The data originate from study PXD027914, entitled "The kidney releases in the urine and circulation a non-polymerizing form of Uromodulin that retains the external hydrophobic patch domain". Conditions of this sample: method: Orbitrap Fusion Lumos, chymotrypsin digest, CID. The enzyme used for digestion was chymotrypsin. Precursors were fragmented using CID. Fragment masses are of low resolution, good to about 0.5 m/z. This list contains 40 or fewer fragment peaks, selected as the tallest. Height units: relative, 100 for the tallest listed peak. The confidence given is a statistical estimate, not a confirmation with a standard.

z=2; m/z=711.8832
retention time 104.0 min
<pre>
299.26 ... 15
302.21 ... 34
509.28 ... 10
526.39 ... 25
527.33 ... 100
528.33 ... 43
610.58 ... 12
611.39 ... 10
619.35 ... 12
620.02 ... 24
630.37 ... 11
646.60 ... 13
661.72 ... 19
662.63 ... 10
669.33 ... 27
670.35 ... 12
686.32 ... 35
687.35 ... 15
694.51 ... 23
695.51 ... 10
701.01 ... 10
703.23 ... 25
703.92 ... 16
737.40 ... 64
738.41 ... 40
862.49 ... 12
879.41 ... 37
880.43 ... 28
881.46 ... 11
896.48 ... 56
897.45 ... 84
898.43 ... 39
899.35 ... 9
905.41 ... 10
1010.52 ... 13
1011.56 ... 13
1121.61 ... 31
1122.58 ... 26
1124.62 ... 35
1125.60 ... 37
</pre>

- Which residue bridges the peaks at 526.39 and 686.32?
  With a residue mass of 160.03, cysteine (C) with carbamidomethylation matches the gap of 159.93.

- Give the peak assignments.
  302.21 y2, 527.33 y4, 737.40 y6, 897.45 y7, 1010.52 y8, 1124.62 y9, 619.35 y10^2, 299.26 b3, 526.39 b5, 686.32 b6, 896.48 b8, 1121.61 b10, 669.33 b6-17, 879.41 b8-17, 509.28 b5-17 or y4-18, 703.23 parent-18^2, 528.33 y4 M+1, 670.35 b6-17 M+1, 687.35 b6 M+1, 738.41 y6 M+1, 898.43 y7 M+1, 1122.58 b10 M+1

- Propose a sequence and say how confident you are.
    NAINLC(cam)PLPKPW (99%)

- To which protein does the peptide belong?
  Fructose-bisphosphate aldolase B (ALDOB, P05062), residues 285 to 296.

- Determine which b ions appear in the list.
  b3, b5, b6, b8 and b10.

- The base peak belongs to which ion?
  That's y4 at m/z 527.33, in other words the last 4 residues (PKPW), charge 1+.

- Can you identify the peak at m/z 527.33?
  Ion y4 is the peak at m/z 527.33: the last 4 residues (PKPW), charge 1+.